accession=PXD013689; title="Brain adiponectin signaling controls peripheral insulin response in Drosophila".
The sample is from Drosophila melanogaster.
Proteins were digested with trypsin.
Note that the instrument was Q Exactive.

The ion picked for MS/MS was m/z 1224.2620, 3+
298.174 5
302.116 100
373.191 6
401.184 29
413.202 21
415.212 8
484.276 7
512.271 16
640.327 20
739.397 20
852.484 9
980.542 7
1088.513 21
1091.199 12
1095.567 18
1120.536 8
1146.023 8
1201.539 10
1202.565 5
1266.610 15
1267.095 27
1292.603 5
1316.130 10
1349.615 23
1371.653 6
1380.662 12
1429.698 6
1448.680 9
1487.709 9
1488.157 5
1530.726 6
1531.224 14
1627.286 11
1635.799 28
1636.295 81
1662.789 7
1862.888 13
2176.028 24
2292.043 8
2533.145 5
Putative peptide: [+42.0106]-MQVPLSDVQVLQDPTDAETLVGGDKEETFAHMK
Assignment confidence: fairly high, 90%
Elemental formula: C158H252N40O56S2; Intensity explained: 78%; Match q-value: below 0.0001; Observed mass: 3669.764 Da; Residues the ladder does not order: M1-Q2, P4-L5, S6-D7, V8-Q9, L11-Q12, P14-D16, A17-E18, T19-L20, G23-D24, K25-A30, H31-K33
Ions assigned:
m/z 298.174: int. PLS
m/z 302.116: b2
m/z 373.191: a3
m/z 401.184: b3
m/z 413.202: int. PLSD
m/z 415.212: y3
m/z 512.271: int. PLSDV
m/z 640.327: int. PLSDVQ
m/z 1088.513: y20^2+
m/z 1120.536: y9
m/z 1146.023: y21^2+
m/z 1201.539: y22-NH3^2+
m/z 1266.610: y23^2+
m/z 1292.603: y11
m/z 1316.130: y24^2+
m/z 1349.615: y12
m/z 1371.653: y25-NH3^2+
m/z 1429.698: y26^2+
m/z 1448.680: y13
m/z 1530.726: y28^2+
m/z 1531.224: y28^2+ M+1
m/z 1627.286: y30-NH3^2+
m/z 1635.799: y30^2+
m/z 1636.295: y30^2+ M+1
m/z 1662.789: y15
m/z 1862.888: y17
m/z 2176.028: y20